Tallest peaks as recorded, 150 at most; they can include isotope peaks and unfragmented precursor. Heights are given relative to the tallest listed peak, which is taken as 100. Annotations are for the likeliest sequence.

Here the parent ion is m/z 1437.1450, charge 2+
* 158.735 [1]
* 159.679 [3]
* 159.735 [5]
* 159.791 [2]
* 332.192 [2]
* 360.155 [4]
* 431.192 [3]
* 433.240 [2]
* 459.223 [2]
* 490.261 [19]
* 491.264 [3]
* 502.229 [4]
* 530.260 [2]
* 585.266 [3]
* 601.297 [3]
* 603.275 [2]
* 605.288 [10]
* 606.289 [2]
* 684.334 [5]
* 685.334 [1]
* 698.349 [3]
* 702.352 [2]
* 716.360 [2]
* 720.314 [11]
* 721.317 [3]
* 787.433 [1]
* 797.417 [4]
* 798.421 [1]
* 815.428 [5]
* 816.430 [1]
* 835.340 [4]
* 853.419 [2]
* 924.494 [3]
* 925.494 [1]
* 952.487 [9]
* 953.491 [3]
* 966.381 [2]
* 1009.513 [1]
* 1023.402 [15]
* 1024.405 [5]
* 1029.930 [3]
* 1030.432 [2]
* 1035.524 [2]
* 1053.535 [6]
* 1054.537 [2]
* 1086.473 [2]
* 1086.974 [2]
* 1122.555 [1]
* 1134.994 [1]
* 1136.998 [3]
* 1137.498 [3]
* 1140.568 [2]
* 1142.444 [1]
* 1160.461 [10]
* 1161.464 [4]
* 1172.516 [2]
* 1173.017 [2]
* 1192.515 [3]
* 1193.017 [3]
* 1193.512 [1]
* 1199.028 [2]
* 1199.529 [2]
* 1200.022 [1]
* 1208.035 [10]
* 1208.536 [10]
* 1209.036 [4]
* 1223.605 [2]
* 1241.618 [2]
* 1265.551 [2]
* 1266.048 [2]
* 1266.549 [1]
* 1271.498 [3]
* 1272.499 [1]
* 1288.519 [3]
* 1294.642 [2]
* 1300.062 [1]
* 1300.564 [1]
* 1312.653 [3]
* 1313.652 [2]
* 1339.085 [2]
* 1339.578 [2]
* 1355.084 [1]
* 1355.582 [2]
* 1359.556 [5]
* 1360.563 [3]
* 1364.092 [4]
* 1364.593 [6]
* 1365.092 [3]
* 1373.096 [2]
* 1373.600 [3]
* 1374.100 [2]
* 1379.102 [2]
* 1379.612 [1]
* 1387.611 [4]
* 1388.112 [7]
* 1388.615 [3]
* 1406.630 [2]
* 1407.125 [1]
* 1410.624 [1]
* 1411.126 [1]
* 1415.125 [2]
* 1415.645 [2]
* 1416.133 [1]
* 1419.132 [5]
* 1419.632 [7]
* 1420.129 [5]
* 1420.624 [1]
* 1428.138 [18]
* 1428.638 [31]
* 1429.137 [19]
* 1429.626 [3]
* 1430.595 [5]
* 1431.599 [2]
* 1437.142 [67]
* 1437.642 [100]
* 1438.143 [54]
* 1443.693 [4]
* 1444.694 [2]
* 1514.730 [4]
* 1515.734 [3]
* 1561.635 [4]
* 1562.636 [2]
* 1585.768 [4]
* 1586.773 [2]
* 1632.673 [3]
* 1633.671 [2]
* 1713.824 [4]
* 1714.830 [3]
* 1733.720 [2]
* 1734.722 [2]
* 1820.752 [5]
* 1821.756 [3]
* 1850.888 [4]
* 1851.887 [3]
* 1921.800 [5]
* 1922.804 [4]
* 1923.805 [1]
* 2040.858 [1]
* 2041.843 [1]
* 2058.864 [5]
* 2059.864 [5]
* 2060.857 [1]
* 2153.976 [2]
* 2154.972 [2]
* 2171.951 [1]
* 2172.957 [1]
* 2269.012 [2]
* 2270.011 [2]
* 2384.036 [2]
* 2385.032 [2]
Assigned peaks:
y(3): 332.19
int(PFD): 360.16
int(PFDA): 431.19
y(4): 433.24
b(4): 459.22
y(5): 490.26
y(5) isotope: 491.26
int(PFDAA): 502.23
b(5): 530.26
b(6): 601.30
int(PFDAAT): 603.28
y(6): 605.29
y(6) isotope: 606.29
b(7)-H2O: 684.33
b(7)-H2O isotope: 685.33
y(7): 720.31
y(7) isotope: 721.32
a(8): 787.43
b(8)-H2O: 797.42
b(8)-H2O isotope: 798.42
b(8): 815.43
b(8) isotope: 816.43
y(8): 835.34
a(9): 924.49
a(9) isotope: 925.49
b(9): 952.49
b(9) isotope: 953.49
y(9): 966.38
y(10): 1023.40
y(10) isotope: 1024.41
y(20) 2+: 1029.93
y(20) 2+ isotope: 1030.43
b(10)-H2O: 1035.52
b(10): 1053.54
b(10) isotope: 1054.54
y(21) 2+: 1086.47
y(21) 2+ isotope: 1086.97
b(11)-H2O: 1122.56
b(22) 2+: 1134.99
y(22) 2+: 1137.00
y(22) 2+ isotope: 1137.50
b(11): 1140.57
y(11)-H2O: 1142.44
y(11): 1160.46
y(11) isotope: 1161.46
y(23) 2+: 1172.52
y(23) 2+ isotope: 1173.02
b(23) 2+: 1192.52
b(23) 2+ isotope: 1193.02
b(23) 2+ 2nd isotope: 1193.51
y(24)-H2O 2+: 1199.03
y(24)-H2O 2+ isotope: 1199.53
y(24)-H2O 2+ 2nd isotope: 1200.02
y(24) 2+: 1208.04
y(24) 2+ isotope: 1208.54
y(24) 2+ 2nd isotope: 1209.04
b(12)-H2O: 1223.61
b(12): 1241.62
y(25) 2+: 1265.55
y(25) 2+ isotope: 1266.05
y(25) 2+ 2nd isotope: 1266.55
y(12)-NH3: 1271.50
y(12)-NH3 isotope: 1272.50
y(12): 1288.52
b(13)-H2O: 1294.64
b(26) 2+: 1300.06
b(26) 2+ isotope: 1300.56
b(13): 1312.65
b(13) isotope: 1313.65
y(26) 2+: 1339.09
y(26) 2+ isotope: 1339.58
b(27)-H2O 2+: 1355.08
b(27)-H2O 2+ isotope: 1355.58
y(13): 1359.56
y(13) isotope: 1360.56
b(27) 2+: 1364.09
b(27) 2+ isotope: 1364.59
b(27) 2+ 2nd isotope: 1365.09
y(27)-NH3 2+: 1379.10
y(27)-NH3 2+ isotope: 1379.61
y(27) 2+: 1387.61
y(27) 2+ isotope: 1388.11
y(27) 2+ 2nd isotope: 1388.62
p-H2O 2+: 1428.14
p-H2O 2+ isotope: 1428.64
p-H2O 2+ 2nd isotope: 1429.14
y(14): 1430.60
y(14) isotope: 1431.60
p 2+: 1437.14
p 2+ isotope: 1437.64
p 2+ 2nd isotope: 1438.14
b(14): 1443.69
b(14) isotope: 1444.69
b(15): 1514.73
b(15) isotope: 1515.73
y(15): 1561.64
y(15) isotope: 1562.64
b(16): 1585.77
b(16) isotope: 1586.77
y(16): 1632.67
y(16) isotope: 1633.67
b(17): 1713.82
b(17) isotope: 1714.83
y(17): 1733.72
y(17) isotope: 1734.72
y(18): 1820.75
y(18) isotope: 1821.76
b(18): 1850.89
b(18) isotope: 1851.89
y(19): 1921.80
y(19) isotope: 1922.80
y(19) 2nd isotope: 1923.81
y(20)-H2O: 2040.86
y(20): 2058.86
y(20) isotope: 2059.86
y(20) 2nd isotope: 2060.86
b(21): 2153.98
b(21) isotope: 2154.97
y(21): 2171.95
y(21) isotope: 2172.96
b(22): 2269.01
b(22) isotope: 2270.01
b(23): 2384.04
b(23) isotope: 2385.03
Proposed peptide: VPFDAATLHTSTAMAAQHGMDDDGTGQK
Posterior probability: 0.99
Mods: none
Monoisotopic mass: 2872.2756 Da
Precursor mass error: -0.1 ppm
Protein match: Gelsolin (GSN, P06396)
Residues: 420-447
Taxon: Homo sapiens
Residues the ladder does not order: none

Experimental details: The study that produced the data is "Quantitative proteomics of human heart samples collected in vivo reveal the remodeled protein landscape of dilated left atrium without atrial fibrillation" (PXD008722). The origin of the sample is Homo sapiens. The protease here was trypsin. Data were collected with HCD fragmentation on Q Exactive.